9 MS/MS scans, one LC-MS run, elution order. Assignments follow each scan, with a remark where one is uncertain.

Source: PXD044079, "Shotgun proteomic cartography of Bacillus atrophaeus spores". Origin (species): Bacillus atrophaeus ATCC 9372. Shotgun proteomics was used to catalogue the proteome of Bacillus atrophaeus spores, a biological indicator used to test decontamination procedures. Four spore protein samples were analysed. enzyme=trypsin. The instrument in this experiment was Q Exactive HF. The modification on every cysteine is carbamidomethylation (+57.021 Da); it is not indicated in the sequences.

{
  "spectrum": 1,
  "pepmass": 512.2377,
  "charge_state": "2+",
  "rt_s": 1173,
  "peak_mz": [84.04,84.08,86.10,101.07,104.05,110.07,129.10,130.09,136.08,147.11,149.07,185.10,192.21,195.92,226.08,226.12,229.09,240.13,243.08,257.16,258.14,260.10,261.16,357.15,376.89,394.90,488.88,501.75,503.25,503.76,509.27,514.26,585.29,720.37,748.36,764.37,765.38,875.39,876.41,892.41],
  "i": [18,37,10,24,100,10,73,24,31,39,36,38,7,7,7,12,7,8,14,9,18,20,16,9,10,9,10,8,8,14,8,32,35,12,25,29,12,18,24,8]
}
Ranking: no peptide assigned
Observed mass: 1022.461 Da

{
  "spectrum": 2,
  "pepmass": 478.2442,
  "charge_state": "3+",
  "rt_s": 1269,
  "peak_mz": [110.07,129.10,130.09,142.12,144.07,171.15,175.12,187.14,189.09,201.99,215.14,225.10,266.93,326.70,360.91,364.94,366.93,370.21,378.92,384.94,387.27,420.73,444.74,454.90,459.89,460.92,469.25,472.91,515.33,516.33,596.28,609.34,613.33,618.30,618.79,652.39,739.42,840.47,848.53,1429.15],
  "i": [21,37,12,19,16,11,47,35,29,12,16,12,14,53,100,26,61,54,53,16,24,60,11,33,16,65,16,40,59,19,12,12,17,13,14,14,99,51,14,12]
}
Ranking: unidentified
Observed mass: 1431.711 Da
Several fragments fit a peptide of similar m/z: ITSHQLVR (2+, m/z 477.28): y1 175.12, b2 215.14, y3 387.27, y4 515.33, y5 652.39, y6 739.42, y7 840.47

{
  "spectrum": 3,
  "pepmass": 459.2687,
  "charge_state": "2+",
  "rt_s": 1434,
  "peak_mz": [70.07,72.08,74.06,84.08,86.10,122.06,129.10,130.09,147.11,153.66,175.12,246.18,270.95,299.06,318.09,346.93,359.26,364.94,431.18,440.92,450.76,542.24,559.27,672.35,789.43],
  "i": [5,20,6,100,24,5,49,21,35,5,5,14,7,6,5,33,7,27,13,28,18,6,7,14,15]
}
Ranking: {"KSDDIIVK": "likely"}
Observed mass: 916.523 Da
Peak identities:
m/z 72.08: immonium V
m/z 84.08: immonium K-17
m/z 86.10: immonium L/I
m/z 129.10: y1-18
m/z 130.09: y1-17
m/z 147.11: y1
m/z 246.18: y2
m/z 318.09: int(SDD)
m/z 359.26: y3
m/z 431.18: int(SDDI)
m/z 450.76: precursor-17^2
m/z 542.24: b5-17
m/z 559.27: b5
m/z 672.35: b6
m/z 789.43: y7

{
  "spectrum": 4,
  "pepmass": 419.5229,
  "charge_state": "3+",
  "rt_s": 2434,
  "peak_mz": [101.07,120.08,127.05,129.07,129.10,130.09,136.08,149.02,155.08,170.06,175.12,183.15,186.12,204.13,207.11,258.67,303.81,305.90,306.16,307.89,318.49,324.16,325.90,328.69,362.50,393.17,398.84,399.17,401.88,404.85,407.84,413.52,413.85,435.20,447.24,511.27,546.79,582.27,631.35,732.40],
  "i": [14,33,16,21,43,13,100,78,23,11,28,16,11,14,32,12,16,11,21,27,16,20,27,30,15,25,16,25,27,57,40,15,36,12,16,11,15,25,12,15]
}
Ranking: unassigned
Observed mass: 1255.547 Da

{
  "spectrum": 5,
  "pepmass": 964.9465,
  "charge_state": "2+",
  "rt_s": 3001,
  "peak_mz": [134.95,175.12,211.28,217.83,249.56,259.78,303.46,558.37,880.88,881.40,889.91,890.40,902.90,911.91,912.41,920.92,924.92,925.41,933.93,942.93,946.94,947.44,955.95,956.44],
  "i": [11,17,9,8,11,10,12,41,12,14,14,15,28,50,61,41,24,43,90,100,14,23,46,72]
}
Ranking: no reliable match
Observed mass: 1927.878 Da

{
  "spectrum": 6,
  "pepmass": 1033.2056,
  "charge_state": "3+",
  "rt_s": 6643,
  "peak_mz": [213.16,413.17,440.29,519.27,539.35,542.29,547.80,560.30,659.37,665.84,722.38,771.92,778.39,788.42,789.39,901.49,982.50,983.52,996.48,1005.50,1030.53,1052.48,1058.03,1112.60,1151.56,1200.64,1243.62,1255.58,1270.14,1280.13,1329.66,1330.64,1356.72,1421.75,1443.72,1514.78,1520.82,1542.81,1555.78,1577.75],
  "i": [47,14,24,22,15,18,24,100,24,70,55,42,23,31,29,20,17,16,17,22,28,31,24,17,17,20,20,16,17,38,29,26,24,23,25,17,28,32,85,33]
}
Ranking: unassigned
Observed mass: 3096.595 Da

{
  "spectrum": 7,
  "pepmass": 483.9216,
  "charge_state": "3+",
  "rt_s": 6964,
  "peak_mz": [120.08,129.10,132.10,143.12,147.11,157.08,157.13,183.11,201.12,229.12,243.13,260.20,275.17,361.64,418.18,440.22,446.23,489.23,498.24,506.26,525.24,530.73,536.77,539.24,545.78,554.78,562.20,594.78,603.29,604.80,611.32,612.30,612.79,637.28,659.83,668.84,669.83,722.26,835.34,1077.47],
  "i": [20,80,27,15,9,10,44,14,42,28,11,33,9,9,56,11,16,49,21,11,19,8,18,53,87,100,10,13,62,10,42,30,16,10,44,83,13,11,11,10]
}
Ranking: no reliable match
Observed mass: 1448.743 Da

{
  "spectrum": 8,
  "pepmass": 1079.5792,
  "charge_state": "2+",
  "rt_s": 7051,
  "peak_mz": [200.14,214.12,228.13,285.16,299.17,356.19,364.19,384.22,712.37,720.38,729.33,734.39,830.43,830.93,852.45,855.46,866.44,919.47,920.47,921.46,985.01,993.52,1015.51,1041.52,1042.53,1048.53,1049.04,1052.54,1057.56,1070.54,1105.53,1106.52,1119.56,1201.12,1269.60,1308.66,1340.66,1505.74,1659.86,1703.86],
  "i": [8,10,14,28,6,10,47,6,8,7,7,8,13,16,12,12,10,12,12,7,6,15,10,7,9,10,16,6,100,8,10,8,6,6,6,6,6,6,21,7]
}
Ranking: no reliable match
Observed mass: 2157.144 Da

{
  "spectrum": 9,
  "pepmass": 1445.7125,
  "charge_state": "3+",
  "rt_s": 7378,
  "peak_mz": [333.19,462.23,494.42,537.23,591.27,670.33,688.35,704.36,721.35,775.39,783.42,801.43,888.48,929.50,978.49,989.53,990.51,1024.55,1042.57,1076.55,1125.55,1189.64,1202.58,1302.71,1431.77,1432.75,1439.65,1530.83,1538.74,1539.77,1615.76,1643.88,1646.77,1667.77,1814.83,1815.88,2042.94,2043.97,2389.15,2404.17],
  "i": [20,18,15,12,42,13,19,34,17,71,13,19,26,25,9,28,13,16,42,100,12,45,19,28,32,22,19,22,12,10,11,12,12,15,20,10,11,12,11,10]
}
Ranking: unknown
Observed mass: 4334.116 Da